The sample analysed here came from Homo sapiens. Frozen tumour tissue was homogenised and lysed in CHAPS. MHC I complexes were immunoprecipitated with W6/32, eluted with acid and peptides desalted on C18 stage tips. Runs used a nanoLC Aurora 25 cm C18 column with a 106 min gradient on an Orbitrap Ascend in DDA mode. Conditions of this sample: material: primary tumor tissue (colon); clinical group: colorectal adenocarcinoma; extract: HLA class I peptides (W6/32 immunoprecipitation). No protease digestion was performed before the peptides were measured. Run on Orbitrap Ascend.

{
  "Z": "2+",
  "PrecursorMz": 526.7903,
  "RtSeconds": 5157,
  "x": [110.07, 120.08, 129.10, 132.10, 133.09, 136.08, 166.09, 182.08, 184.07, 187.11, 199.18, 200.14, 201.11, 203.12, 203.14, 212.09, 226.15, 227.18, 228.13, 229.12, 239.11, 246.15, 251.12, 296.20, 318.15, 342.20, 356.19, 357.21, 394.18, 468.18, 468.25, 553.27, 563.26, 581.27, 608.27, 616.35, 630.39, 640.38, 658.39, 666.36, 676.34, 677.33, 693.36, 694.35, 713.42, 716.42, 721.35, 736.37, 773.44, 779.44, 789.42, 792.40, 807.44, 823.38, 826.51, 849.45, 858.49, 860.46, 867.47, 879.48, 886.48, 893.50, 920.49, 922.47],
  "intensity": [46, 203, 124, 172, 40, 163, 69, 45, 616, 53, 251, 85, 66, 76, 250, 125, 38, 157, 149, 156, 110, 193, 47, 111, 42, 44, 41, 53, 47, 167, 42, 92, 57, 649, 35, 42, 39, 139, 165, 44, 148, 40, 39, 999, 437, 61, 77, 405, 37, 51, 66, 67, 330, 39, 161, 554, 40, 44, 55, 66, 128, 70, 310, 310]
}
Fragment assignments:
- imm H, 110.07
- y1, 132.10
- y2-H2O, 228.13
- y2-NH3, 229.12
- b2, 239.11
- y2, 246.15
- y3-NH3, 342.20
- b4, 468.18
- a5, 553.27
- b5-H2O, 563.26
- b5, 581.27
- a6, 666.36
- b6-H2O, 676.34
- b6-NH3, 677.33
- b6, 694.35
- a7, 779.44
- b7-H2O, 789.42
- b7, 807.44
Best match: THNDIILNI 99%
PTMs: none
Precursor mass error: -0.2 ppm
Cleavages seen: 6 of 8
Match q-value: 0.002
Protein: Ventricular zone-expressed PH domain-containing protein homolog 1 (VEPH1, Q14D04)
Protein positions: 249-257
Neutral mass: 1051.566 Da